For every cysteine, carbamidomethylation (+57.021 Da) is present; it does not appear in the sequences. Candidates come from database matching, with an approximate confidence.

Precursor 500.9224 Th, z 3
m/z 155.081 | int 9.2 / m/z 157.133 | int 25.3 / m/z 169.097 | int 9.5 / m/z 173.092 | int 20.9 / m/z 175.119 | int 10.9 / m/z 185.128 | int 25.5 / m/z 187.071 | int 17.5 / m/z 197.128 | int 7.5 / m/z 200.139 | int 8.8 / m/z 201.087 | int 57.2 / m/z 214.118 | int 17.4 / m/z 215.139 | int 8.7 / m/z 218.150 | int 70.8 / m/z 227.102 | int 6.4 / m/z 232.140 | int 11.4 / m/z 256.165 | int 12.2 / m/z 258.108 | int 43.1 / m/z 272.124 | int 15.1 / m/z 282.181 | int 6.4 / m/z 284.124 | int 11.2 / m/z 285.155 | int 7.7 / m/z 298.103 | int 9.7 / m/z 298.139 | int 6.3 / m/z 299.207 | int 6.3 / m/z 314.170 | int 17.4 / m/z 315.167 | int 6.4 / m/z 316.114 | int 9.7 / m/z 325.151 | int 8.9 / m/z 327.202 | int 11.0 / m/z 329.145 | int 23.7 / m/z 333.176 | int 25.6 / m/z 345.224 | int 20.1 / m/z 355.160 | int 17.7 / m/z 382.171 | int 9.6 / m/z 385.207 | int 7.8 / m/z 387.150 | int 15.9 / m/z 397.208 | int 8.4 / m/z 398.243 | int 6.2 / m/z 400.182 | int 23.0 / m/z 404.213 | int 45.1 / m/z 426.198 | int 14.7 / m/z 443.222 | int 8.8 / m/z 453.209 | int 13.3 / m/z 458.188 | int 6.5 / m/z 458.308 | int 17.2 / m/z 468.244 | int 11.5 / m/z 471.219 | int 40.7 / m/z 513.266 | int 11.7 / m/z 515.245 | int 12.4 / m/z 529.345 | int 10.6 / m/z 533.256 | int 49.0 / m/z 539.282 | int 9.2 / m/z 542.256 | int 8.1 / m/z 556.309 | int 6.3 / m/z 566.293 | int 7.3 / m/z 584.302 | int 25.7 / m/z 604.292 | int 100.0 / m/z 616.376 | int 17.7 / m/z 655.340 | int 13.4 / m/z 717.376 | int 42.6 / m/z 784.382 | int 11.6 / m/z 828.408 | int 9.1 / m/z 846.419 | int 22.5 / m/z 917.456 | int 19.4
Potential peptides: {"AGEAAALAELAEADAK": "99%"}
PTMs: none
Molecular formula: C63H105N17O25
Calculated monoisotopic mass: 1499.7468 Da
Mass error: -0.9 ppm
Bond coverage: 12 of 15
Species: Ruegeria pomeroyi
Stretches of unproven order: A1-E3, A15-K16
Fragment ions:
m/z 155.081 | int 9.2 | ion n/a / m/z 157.133 | int 25.3 | ion AL-CO internal / m/z 169.097 | int 9.5 | ion n/a / m/z 173.092 | int 20.9 | ion EA-CO internal / m/z 175.119 | int 10.9 | ion n/a / m/z 185.128 | int 25.5 | ion AL internal / m/z 187.071 | int 17.5 | ion GE internal / m/z 197.128 | int 7.5 | ion n/a / m/z 200.139 | int 8.8 | ion y2-H2O / m/z 201.087 | int 57.2 | ion EA internal / m/z 214.118 | int 17.4 | ion AAA internal / m/z 215.139 | int 8.7 | ion n/a / m/z 218.150 | int 70.8 | ion y2 / m/z 227.102 | int 6.4 | ion n/a / m/z 232.140 | int 11.4 | ion n/a / m/z 256.165 | int 12.2 | ion AAL internal / m/z 258.108 | int 43.1 | ion b3 / m/z 272.124 | int 15.1 | ion EAA internal / m/z 282.181 | int 6.4 | ion n/a / m/z 284.124 | int 11.2 | ion n/a / m/z 285.155 | int 7.7 | ion n/a / m/z 298.103 | int 9.7 | ion EAD-H2O internal / m/z 298.139 | int 6.3 | ion n/a / m/z 299.207 | int 6.3 | ion n/a / m/z 314.170 | int 17.4 | ion LAE internal / m/z 315.167 | int 6.4 | ion y3-H2O / m/z 316.114 | int 9.7 | ion EAD internal / m/z 325.151 | int 8.9 | ion n/a / m/z 327.202 | int 11.0 | ion AAAL internal / m/z 329.145 | int 23.7 | ion b4 / m/z 333.176 | int 25.6 | ion y3 / m/z 345.224 | int 20.1 | ion n/a / m/z 355.160 | int 17.7 | ion n/a / m/z 382.171 | int 9.6 | ion b5-H2O / m/z 385.207 | int 7.8 | ion ALAE internal / m/z 387.150 | int 15.9 | ion AEAD internal / m/z 397.208 | int 8.4 | ion n/a / m/z 398.243 | int 6.2 | ion n/a / m/z 400.182 | int 23.0 | ion b5 / m/z 404.213 | int 45.1 | ion y4 / m/z 426.198 | int 14.7 | ion n/a / m/z 443.222 | int 8.8 | ion a6 / m/z 453.209 | int 13.3 | ion b6-H2O / m/z 458.188 | int 6.5 | ion n/a / m/z 458.308 | int 17.2 | ion n/a / m/z 468.244 | int 11.5 | ion n/a / m/z 471.219 | int 40.7 | ion b6 / m/z 513.266 | int 11.7 | ion n/a / m/z 515.245 | int 12.4 | ion y5-H2O / m/z 529.345 | int 10.6 | ion n/a / m/z 533.256 | int 49.0 | ion y5 / m/z 539.282 | int 9.2 | ion n/a / m/z 542.256 | int 8.1 | ion n/a / m/z 556.309 | int 6.3 | ion a7 / m/z 566.293 | int 7.3 | ion b7-H2O / m/z 584.302 | int 25.7 | ion b7 / m/z 604.292 | int 100.0 | ion y6 / m/z 616.376 | int 17.7 | ion n/a / m/z 655.340 | int 13.4 | ion b8 / m/z 717.376 | int 42.6 | ion y7 / m/z 784.382 | int 11.6 | ion b9 / m/z 828.408 | int 9.1 | ion y8-H2O / m/z 846.419 | int 22.5 | ion y8 / m/z 917.456 | int 19.4 | ion y9

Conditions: The study covers Alteromonas macleodii and Ruegeria pomeroyi DSS-3. Sample conditions: strain: DSS-3; material: cells; medium: acetate. Digestion: trypsin. What were the spectra measured on? Orbitrap Fusion.